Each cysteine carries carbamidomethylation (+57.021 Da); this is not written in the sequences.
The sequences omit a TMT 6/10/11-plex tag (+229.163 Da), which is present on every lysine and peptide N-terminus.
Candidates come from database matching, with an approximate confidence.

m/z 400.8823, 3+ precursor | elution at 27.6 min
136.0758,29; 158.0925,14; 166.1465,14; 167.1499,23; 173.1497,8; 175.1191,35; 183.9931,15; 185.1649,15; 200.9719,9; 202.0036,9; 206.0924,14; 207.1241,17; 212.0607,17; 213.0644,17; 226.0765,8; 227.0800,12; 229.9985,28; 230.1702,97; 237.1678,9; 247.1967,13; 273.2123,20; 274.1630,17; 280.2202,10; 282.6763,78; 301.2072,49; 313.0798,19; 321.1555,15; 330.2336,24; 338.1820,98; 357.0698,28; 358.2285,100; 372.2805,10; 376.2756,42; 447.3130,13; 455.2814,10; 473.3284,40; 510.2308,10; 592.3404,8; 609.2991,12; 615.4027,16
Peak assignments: 175.1191: y(1), 338.1820: y(2), 510.2308: y(4), 609.2991: y(5), 358.2285: b(1), 455.2814: b(2), 592.3404: b(3), 158.0925: y(1)-NH3, 321.1555: y(2)-NH3, 330.2336: a(1), 136.0758: Imm-Y, 230.1702: tag ion
Rank 1: QPHVGDYR
Conf.: confident
Modifications: only the fixed ones
Molecular formula: C50[13C]4H82N15[15N]O15
Theoretical neutral mass: 1199.6250 Da
Error: +0.1 ppm
Explained intensity: 44%
Protein: Proteasome activator complex subunit 1 (Psme1, P97371)
Residues: 191-198
Precursor neutral mass: 1199.625 Da
Order not shown by the fragments: G5-D6

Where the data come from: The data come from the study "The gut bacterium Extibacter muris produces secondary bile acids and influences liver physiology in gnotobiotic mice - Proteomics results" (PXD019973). The sample originates from Mus musculus. Experimental condition: material: liver. The protein sample was treated with trypsin for digestion. Instrument used: Q Exactive HF.